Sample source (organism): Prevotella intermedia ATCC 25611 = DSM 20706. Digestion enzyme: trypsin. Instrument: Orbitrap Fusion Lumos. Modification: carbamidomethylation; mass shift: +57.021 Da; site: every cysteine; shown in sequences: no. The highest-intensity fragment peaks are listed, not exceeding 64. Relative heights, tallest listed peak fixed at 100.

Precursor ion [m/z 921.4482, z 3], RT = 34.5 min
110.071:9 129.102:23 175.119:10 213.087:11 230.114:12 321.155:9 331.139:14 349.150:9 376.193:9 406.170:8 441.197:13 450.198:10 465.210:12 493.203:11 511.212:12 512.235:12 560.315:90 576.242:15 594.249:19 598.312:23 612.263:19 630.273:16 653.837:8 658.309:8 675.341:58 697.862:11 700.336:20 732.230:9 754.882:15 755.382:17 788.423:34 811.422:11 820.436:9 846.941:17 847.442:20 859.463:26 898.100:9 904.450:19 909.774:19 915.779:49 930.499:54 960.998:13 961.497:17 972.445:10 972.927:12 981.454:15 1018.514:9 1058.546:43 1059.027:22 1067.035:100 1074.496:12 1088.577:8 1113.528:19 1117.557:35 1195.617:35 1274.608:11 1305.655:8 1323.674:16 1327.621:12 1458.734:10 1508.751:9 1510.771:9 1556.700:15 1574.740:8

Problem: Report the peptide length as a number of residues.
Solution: 25 residues.

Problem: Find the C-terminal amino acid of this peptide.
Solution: Arginine [R].

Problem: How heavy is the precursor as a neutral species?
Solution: 2761.323 Da, i.e. (m/z − 1.00728) × 3.

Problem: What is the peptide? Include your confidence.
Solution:
- GWERTPDLDAINAQHQAALDALNSR: good

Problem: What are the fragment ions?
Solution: 1067.035 y20++, 560.315 y5, 675.341 y6, 930.499 y9, 915.779 precursor-NH3+++, 1195.617 y11, 1117.557 y21++, 788.423 y7, 859.463 y8, 598.312 y11++, 847.442 y16++ 13C, 904.450 y17++, 846.941 y16++, 755.382 y14++ 13C, 961.497 y18++ 13C, 1323.674 y12, 754.882 y14++, 441.197 int(PDLD), 960.998 y18++, 512.235 int(PDLDA), 811.422 y15++, 213.087 int(PD), 697.862 y13++, 175.119 y1, 110.071 Imm-H, 376.193 y3, 1508.751 y14, 1018.514 y19++, 658.309 y6-NH3, 1305.655 y12-H2O

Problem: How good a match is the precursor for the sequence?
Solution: We calculate m/z 921.4583, so the error is -11.0 ppm.

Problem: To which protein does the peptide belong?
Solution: Cell envelope biogenesis protein OmpA (CTM46_03910, A0A2D3LJ78), residues 220 to 244.